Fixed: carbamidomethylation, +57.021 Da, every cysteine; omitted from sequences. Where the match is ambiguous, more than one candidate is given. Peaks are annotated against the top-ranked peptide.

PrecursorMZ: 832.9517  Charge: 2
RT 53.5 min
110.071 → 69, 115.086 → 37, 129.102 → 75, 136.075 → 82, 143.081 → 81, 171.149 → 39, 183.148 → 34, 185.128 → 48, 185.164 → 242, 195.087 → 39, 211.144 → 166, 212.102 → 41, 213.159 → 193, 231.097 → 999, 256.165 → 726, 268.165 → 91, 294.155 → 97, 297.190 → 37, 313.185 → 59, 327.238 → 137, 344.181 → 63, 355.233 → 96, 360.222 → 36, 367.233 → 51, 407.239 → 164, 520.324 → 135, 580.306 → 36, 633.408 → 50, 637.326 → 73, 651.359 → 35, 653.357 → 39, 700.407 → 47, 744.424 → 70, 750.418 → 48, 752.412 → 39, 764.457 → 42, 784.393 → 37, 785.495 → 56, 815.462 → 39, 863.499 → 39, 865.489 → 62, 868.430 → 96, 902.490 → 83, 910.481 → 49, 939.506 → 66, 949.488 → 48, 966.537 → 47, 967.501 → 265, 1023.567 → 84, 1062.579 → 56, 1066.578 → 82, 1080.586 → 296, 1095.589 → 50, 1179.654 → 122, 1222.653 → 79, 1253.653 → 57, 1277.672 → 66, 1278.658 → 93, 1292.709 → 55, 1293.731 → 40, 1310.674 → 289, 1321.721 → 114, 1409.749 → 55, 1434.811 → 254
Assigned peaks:
y2 +PD	231.097
y3 +L	344.181
y5 +HV	580.306
y6 +G	637.326
y7 +I	750.418
y8 +I	863.499
y10 +TM	1095.589
y12 +GT	1253.653
y13 +G	1310.674
y14 +V	1409.749
b2 +AA	143.081
b3 +L	256.165
b4 +V	355.233
b13	1222.653
b14 +V	1321.721
b15 +L	1434.811
b8-18	653.357
b9-18	784.393
a2	115.086
a4	327.238
a14	1293.731
int. LP-28	183.148
int. AL	185.128
int. LV-28	185.164
int. GH	195.087
int. LP	211.144
int. LV	213.159
int. GHV	294.155
int. IGHV	407.239
imm(H)	110.071
Peptide: AALVGGTTMIIGHVLPD - near certain, 99%
PTMs: none | Error: -4.7 ppm | Backbone bonds with an ion: 12 of 16 | Protein match: Dihydropyrimidinase-related protein 5 (DPYSL5, Q9BPU6) | Position in protein: 88-104 | Taxon: Homo sapiens | Observed mass: 1663.889 Da | Order not fixed by the main ion series: G6-T7, T8-M9, P16-D17

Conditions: In terms of species, the sample is from Homo sapiens. Fragmentation was carried out by HCD.